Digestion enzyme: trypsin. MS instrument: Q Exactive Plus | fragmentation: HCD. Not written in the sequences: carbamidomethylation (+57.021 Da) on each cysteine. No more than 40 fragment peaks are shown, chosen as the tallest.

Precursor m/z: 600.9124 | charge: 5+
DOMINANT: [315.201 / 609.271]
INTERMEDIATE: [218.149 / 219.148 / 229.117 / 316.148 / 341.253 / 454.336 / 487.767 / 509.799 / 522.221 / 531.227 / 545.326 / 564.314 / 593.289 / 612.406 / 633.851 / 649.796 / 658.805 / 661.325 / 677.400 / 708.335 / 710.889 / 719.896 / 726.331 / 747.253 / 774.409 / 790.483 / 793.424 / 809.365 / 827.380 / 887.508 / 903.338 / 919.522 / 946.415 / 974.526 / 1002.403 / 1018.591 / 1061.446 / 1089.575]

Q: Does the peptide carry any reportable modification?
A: Yes (deamidation on N20).

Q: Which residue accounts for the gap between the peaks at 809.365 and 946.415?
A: The peaks are 137.050 apart, matching histidine (H) with residue mass 137.059.

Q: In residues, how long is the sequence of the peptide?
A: Residues: 28.

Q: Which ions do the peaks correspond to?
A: y_2 at 218.149, y_3 at 315.201, y_5 at 593.289, y_7 at 809.365, y_8 at 946.415, y_8(3+) at 316.148, y_9 at 1061.446, y_9(2+) at 531.227, y_11(2+) at 609.271, y_12(2+) at 658.805, y_13(2+) at 708.335, b_3 at 341.253, b_4 at 454.336, b_6 at 612.406, b_12(2+) at 633.851, b_14(2+) at 719.896, b_15(2+) at 793.424, y_9-H2O(2+) at 522.221, y_12-H2O(2+) at 649.796, b_14-H2O(2+) at 710.889

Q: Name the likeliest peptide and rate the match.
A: KVIISAPAKNEDATFVVGVN(+0.98)HTDYDPAK
Reliability: firm, 99%

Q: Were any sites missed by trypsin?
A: The missed-cleavage count is 2, with no cut after K1 and K9.